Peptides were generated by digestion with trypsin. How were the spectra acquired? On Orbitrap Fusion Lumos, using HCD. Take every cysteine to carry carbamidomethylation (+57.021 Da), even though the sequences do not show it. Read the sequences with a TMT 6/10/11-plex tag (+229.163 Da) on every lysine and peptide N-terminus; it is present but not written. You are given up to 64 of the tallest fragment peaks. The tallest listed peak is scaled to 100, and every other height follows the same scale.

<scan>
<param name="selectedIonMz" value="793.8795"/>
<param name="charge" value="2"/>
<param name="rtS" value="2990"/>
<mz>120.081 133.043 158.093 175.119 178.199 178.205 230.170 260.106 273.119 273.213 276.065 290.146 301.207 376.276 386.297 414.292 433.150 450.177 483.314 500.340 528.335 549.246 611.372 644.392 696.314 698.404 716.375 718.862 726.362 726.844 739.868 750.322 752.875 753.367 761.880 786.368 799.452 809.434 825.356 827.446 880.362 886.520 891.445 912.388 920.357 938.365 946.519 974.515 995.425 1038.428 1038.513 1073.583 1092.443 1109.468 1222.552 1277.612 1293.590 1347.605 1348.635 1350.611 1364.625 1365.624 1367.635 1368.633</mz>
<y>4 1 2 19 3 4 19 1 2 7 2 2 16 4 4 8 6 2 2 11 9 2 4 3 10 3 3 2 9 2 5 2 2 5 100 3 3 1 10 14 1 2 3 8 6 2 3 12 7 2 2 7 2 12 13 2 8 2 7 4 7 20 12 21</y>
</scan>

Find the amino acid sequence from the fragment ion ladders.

For the precursor at m/z 793.8795 in charge state 2+, the neutral mass is 1585.744 Da.

From the C-terminus, the y series, with water plus one proton (19.018) as its origin:
y1 175.119: +156.101 = R
y2 290.146: +115.027 = D
y3 450.177: +160.031 = C(+57.02)
y4 549.246: +99.069 = V
y5 696.314: +147.068 = F
y6 825.356: +129.042 = E
y7 912.388: +87.032 = S
The last y ion falls 674.36 short of MH+, which corresponds to a gap, not read here

b series | from N-terminus | start H+ (1.007):
b1 301.207: +300.200 = A with the terminal +229.16
b2 414.292: +113.085 = L/I
b3 528.335: +114.043 = N
b ion 891.445: +363.110 = a gap, not read here
b ion 1038.513: +147.068 = F

Given the precursor mass, the b ion at 528.335 and the y ion at 912.388 break bonds that are 147.04 apart: M(+15.99)

Peptide: ALNM[+15.9949]SEFVCDR | calculated mass: 1585.743 Da. Caveat: nothing in these steps tells L from I.

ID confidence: near certain, 99%
Ion assignments:
120.08 → F immonium
133.04 → C(cam) immonium
158.09 → y1-NH3
175.12 → y1
230.17 → intact tag
273.12 → y2-NH3
273.21 → a1
290.15 → y2
301.21 → b1
386.30 → a2
414.29 → b2
433.15 → y3-NH3
450.18 → y3
500.34 → a3
528.34 → b3
549.25 → y4
611.37 → b4-CH4SO
696.31 → y5
698.40 → b5-CH4SO
761.88 → prec-CH4SO(2+)
825.36 → y6
827.45 → b6-CH4SO
891.45 → b6
912.39 → y7
974.52 → b7-CH4SO
995.43 → y8-CH4SO
1038.51 → b7
1073.58 → b8-CH4SO
1109.47 → y9-CH4SO
1222.55 → y10-CH4SO
1348.64 → b10-CH4SO